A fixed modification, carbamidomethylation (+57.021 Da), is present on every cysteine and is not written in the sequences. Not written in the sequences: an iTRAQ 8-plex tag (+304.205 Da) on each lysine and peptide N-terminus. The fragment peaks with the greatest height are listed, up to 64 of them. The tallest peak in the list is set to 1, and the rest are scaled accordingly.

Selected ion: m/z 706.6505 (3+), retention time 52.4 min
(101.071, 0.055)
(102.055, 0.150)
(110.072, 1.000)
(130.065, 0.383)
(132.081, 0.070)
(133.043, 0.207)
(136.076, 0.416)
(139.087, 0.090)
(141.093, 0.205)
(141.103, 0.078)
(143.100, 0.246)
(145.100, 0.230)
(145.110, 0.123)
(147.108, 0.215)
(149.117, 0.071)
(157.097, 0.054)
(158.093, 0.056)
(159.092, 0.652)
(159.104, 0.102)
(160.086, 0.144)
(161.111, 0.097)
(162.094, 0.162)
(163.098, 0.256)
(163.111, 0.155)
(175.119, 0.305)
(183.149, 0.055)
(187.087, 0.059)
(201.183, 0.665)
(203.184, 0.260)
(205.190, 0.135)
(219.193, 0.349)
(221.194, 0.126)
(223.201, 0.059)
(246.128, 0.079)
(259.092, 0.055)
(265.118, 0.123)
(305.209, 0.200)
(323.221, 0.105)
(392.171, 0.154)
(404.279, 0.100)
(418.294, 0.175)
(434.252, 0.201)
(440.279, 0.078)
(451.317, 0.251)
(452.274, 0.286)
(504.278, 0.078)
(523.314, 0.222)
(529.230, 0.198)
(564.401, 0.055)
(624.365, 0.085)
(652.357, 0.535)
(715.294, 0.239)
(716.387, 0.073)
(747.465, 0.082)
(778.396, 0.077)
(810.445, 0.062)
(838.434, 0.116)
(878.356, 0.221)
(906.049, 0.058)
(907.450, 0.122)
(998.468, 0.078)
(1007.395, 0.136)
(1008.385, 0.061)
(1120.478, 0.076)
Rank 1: FAEWCLEYGEHGCR
Assignment confidence: 99%
Alternative assignments: none close
Modifications: only the fixed ones | Monoisotopic mass: 2116.9402 Da | Error: -5.0 ppm | Protein: Glutathione S-transferase LANCL1 (LANCL1, O43813) | Position in protein: 351-364 | Neutral mass: 2116.930 Da | Order taken from the database: G9-E10, G12-C13
Peaks accounted for:
(101.071, 0.055) none
(102.055, 0.150) imm. E
(110.072, 1.000) imm. H
(130.065, 0.383) none
(132.081, 0.070) none
(133.043, 0.207) imm. C(cam)
(136.076, 0.416) imm. Y
(139.087, 0.090) none
(141.093, 0.205) none
(141.103, 0.078) none
(143.100, 0.246) none
(145.100, 0.230) none
(145.110, 0.123) none
(147.108, 0.215) none
(149.117, 0.071) none
(157.097, 0.054) none
(158.093, 0.056) y1-NH3
(159.092, 0.652) imm. W
(159.104, 0.102) none
(160.086, 0.144) none
(161.111, 0.097) none
(162.094, 0.162) none
(163.098, 0.256) none
(163.111, 0.155) none
(175.119, 0.305) y1
(183.149, 0.055) none
(187.087, 0.059) none
(201.183, 0.665) none
(203.184, 0.260) none
(205.190, 0.135) none
(219.193, 0.349) none
(221.194, 0.126) none
(223.201, 0.059) none
(246.128, 0.079) none
(259.092, 0.055) none
(265.118, 0.123) y4²⁺
(305.209, 0.200) none
(323.221, 0.105) none
(392.171, 0.154) y3
(404.279, 0.100) none
(418.294, 0.175) none
(434.252, 0.201) none
(440.279, 0.078) none
(451.317, 0.251) none
(452.274, 0.286) b1
(504.278, 0.078) none
(523.314, 0.222) b2
(529.230, 0.198) y4
(564.401, 0.055) none
(624.365, 0.085) a3
(652.357, 0.535) b3
(715.294, 0.239) y6
(716.387, 0.073) none
(747.465, 0.082) none
(778.396, 0.077) none
(810.445, 0.062) a4
(838.434, 0.116) b4
(878.356, 0.221) y7
(906.049, 0.058) none
(907.450, 0.122) none
(998.468, 0.078) b5
(1007.395, 0.136) y8
(1008.385, 0.061) none
(1120.478, 0.076) y9

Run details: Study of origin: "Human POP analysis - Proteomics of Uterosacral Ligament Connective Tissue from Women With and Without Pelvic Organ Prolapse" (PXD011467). The sample is from Homo sapiens. Experimental condition: material: uterosacral ligament connective tissue. Proteolysis was carried out with trypsin. Instrument of acquisition: Q Exactive.